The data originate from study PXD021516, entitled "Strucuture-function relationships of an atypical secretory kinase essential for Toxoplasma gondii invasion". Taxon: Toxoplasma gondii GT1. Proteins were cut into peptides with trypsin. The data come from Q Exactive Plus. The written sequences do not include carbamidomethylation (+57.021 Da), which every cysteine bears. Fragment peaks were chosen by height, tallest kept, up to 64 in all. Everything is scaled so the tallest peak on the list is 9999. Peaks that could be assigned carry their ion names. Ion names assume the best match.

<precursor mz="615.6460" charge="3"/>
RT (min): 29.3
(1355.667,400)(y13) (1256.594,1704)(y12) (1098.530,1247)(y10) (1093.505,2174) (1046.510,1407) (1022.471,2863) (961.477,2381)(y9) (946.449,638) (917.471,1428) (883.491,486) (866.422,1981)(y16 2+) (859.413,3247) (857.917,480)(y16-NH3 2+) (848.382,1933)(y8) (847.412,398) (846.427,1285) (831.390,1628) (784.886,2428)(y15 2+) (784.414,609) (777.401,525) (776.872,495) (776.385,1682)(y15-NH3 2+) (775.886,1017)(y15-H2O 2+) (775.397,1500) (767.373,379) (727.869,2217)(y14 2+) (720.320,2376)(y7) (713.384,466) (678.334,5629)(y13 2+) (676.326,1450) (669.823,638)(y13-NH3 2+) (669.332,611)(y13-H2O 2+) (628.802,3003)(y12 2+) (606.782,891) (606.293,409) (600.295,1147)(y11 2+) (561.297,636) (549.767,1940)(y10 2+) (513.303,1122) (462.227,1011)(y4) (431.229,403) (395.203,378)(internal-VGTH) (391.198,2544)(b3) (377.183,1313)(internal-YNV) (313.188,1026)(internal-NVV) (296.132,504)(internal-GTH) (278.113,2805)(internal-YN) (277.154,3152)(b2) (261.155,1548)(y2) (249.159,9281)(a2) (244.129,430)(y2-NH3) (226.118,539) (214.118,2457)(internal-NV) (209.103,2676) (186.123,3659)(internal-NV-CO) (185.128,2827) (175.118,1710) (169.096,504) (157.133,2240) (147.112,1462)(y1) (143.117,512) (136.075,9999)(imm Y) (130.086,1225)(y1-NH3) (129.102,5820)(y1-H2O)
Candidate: IYNVVGTHLQSGNSNNK
Match confidence: secure, 99%
PTMs: none | Share of listed intensity explained: 70% | Bond coverage: 13 of 16 | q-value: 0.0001 | Protein: Endonuclease/exonuclease/phosphatase family protein (TGGT1_249030, S7W971) | Organism: Toxoplasma gondii | Order not shown by the fragments: S11-N13, S14-N15